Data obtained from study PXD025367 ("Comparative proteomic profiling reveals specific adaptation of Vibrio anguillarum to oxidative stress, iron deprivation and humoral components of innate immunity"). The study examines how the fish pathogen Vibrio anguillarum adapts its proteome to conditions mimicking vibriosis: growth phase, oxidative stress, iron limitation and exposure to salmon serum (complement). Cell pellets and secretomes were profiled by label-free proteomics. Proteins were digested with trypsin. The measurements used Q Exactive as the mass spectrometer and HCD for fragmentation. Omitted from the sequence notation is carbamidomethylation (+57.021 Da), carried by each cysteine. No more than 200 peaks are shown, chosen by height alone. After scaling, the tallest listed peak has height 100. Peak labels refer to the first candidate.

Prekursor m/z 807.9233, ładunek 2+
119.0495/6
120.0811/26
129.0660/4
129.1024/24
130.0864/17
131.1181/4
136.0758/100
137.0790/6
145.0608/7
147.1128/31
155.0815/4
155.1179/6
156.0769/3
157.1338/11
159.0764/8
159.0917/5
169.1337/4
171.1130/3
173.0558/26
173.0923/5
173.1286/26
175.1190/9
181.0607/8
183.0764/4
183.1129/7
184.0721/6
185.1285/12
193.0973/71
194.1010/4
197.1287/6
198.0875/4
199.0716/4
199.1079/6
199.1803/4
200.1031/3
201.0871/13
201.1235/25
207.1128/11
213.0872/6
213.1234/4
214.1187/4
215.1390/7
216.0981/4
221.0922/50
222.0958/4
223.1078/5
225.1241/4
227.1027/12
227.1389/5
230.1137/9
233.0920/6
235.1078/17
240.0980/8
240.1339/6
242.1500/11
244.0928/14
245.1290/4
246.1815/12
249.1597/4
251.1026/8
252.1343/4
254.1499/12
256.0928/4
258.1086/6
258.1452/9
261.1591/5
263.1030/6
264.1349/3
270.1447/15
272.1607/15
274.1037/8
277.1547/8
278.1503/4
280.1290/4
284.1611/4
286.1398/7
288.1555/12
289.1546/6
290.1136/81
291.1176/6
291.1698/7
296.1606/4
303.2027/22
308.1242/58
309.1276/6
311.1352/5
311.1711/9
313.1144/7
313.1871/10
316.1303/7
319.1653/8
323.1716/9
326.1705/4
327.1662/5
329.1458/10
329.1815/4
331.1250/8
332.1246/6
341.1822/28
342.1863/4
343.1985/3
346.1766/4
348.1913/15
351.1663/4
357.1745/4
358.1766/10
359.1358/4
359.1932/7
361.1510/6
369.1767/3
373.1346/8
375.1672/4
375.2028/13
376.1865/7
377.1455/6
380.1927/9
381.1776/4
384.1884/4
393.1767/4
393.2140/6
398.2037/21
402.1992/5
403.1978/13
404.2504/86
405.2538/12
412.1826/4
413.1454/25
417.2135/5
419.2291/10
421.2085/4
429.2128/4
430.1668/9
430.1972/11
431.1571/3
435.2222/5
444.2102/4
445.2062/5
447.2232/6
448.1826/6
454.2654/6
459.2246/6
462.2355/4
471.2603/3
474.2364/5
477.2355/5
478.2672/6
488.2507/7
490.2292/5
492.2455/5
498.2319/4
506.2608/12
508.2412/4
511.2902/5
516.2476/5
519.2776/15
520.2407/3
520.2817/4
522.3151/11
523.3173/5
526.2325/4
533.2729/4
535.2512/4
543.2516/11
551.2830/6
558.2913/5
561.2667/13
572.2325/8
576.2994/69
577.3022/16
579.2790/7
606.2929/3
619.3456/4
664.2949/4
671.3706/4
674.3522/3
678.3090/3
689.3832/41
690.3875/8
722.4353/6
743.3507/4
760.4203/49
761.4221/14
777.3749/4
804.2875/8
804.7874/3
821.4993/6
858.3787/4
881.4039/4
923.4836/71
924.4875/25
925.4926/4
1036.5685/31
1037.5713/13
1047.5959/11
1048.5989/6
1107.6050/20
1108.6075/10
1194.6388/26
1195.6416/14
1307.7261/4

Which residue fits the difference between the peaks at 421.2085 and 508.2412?
Difference 87.0327, in line with serine (S) (residue mass 87.0320).

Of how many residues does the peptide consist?
Its length is 16 residues.

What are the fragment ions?
129.1024: y1-H2O | 130.0864: y1-NH3 | 136.0758: imm Y | 137.0790: imm Y iso1 | 145.0608: internal GD-CO | 147.1128: y1 | 157.1338: internal AI-CO | 159.0764: internal SA | 171.1130: internal IG | 173.0558: internal GD | 173.1286: internal SL-CO | 183.1129: internal SL-H2O | 185.1285: internal AI | 193.0973: a2 | 194.1010: a2 iso1 | 201.1235: internal SL | 207.1128: internal YA-CO | 221.0922: b2 | 222.0958: b2 iso1 | 223.1078: internal YS-CO | 233.0920: internal YS-H2O | 235.1078: internal YA | 240.1339: internal TGV-H2O | 242.1500: internal AIG | 246.1815: y2 | 249.1597: internal IY-CO | 251.1026: internal YS | 254.1499: internal LSA-H2O | 256.0928: internal GDT-H2O | 258.1452: internal TGV | 270.1447: internal SLS-H2O | 272.1607: internal LSA | 274.1037: internal GDT | 277.1547: internal IY | 280.1290: a3 | 286.1398: internal IGD | 288.1555: internal SLS | 290.1136: b3-H2O | 291.1176: b3-H2O iso1 | 303.2027: y3 | 308.1242: b3 | 309.1276: b3 iso1 | 331.1250: internal GDTG | 348.1913: internal AIY | 357.1745: internal AIGD | 359.1932: internal SLSA | 393.2140: a4 | 403.1978: b4-H2O | 404.2504: y4 | 405.2538: y4 iso1 | 419.2291: internal AIYA | 421.2085: b4 | 435.2222: internal SAIY | 490.2292: b5-H2O | 508.2412: b5 | 519.2776: y5 | 520.2817: y5 iso1 | 551.2830: a6 | 558.2913: y6-H2O | 561.2667: b6-H2O | 576.2994: y6 | 577.3022: y6 iso1 | 579.2790: b6 | 671.3706: y7-H2O | 674.3522: b7-H2O | 689.3832: y7 | 690.3875: y7 iso1 | 760.4203: y8 | 761.4221: y8 iso1 | 923.4836: y9 | 924.4875: y9 iso1 | 925.4926: y9 iso2 | 1036.5685: y10 | 1037.5713: y10 iso1 | 1107.6050: y11 | 1108.6075: y11 iso1 | 1194.6388: y12 | 1195.6416: y12 iso1 | 1307.7261: y13

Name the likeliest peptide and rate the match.
GYSLSAIYAIGDTGVK, probability 99%

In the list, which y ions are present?
y1, y2, y3, y4, y5, y6, y7, y8, y9, y10, y11, y12 and y13.

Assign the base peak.
Peak m/z 136.0758 -> imm Y: the immonium ion of tyrosine.